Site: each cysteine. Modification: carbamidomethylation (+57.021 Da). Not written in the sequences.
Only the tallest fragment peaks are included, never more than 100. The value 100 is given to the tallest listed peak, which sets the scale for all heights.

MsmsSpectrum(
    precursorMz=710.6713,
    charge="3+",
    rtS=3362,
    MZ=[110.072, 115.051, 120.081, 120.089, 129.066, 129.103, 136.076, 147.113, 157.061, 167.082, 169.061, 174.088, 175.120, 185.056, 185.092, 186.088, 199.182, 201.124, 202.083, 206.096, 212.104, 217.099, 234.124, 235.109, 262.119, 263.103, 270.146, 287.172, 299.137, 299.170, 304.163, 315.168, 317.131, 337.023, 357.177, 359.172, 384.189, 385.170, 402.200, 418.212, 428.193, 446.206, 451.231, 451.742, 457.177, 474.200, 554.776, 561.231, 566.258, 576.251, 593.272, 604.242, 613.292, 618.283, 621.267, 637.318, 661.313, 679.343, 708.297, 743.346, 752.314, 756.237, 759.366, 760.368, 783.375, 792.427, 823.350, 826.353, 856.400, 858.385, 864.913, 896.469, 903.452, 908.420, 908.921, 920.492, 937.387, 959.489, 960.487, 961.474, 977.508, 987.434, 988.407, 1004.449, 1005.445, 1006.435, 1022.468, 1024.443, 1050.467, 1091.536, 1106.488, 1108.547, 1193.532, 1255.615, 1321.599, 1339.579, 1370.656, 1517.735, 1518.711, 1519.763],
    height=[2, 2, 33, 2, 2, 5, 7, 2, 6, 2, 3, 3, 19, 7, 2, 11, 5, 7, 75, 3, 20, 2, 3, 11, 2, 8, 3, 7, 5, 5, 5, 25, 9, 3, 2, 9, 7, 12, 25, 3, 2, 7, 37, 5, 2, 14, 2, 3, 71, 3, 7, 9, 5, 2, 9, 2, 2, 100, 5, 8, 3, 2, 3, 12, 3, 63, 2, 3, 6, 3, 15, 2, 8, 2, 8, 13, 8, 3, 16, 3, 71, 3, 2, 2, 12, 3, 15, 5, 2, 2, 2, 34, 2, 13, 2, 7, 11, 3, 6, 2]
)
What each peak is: 120.081 = immonium F, 167.082 = SP-H2O internal, 174.088 = a2+, 175.120 = y1+, 185.056 = b2-NH3+, 185.092 = SP internal, 186.088 = GQ internal, 201.124 = IS internal, 202.083 = b2+, 212.104 = PN internal, 234.124 = NF-CO internal, 235.109 = FN(deam)-CO internal, 262.119 = NF internal, 263.103 = FN(deam) internal, 287.172 = a3+, 299.137 = SPN internal, 299.170 = GQL internal, 304.163 = y2+, 315.168 = b3+, 317.131 = MGQ internal, 359.172 = PNF internal, 384.189 = b4-H2O+, 385.170 = b4-NH3+, 402.200 = b4+, 446.206 = SPNF internal, 451.231 = y3+, 451.742 = y7-H2O++, 474.200 = PNFN(deam) internal, 554.776 = y9++, 566.258 = y4+, 613.292 = b6+, 621.267 = PNFN(deam)F internal, 679.343 = y5+, 743.346 = b7-NH3+, 752.314 = PNFN(deam)FM internal, 759.366 = y12++, 760.368 = b7+, 792.427 = y6+, 856.400 = y14-NH3++, 864.913 = y14++, 903.452 = y7-NH3+, 908.420 = y15++, 920.492 = y7+, 959.489 = y8-H2O+, 960.487 = y8-NH3+, 977.508 = y8+, 1004.449 = b9-H2O+, 1005.445 = b9-NH3+, 1022.468 = b9+, 1091.536 = y9-NH3+, 1108.547 = y9+, 1255.615 = y10+, 1370.656 = y11+, 1517.735 = y12+
Top hit: SNISPNFN(deam)FMGQLLDFER [0.99]
Mods: deamidation on N8; Theoretical neutral mass: 2128.9888 Da; Error: +1.5 ppm; Explained intensity: 85%; Precursor neutral mass: 2128.992 Da

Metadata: Sample species: Homo sapiens. Digestion protease: trypsin. How were the ions fragmented? By HCD.